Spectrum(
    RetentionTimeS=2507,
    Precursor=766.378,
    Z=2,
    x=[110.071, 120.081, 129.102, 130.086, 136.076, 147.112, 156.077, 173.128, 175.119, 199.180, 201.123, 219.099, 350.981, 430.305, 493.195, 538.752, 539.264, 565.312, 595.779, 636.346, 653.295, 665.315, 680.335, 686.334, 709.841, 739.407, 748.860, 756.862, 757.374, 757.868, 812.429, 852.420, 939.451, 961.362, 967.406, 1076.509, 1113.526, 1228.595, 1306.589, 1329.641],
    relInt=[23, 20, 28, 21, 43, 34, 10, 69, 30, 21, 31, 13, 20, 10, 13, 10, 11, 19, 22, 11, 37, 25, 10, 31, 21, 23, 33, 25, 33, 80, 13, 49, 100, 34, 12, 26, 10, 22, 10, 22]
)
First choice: LLDNHSSEFNVTR - near certain
Mods: none
Calculated mass: 1530.7427 Da
Bonds covered: 8 of 12
Protein: Lon protease homolog, mitochondrial (LONP1, P36776)
Species: Homo sapiens
Observed mass: 1530.741 Da
Order not shown by the fragments: S7-E8, F9-T12
Fragment ions: {"imm H": 110.07, "imm F": 120.08, "internal VT-CO": 173.13, "y1": 175.12, "a2": 199.18, "internal VT": 201.12, "y10(2+)": 595.78, "y5": 636.35, "y11(2+)": 653.30, "b6": 680.34, "y12(2+)": 709.84, "precursor-H2O(2+)": 757.37, "precursor-NH3(2+)": 757.87, "y7": 852.42, "y8": 939.45, "y9": 1076.51}

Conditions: In terms of species, the sample is from Homo sapiens. Fragmentation: HCD.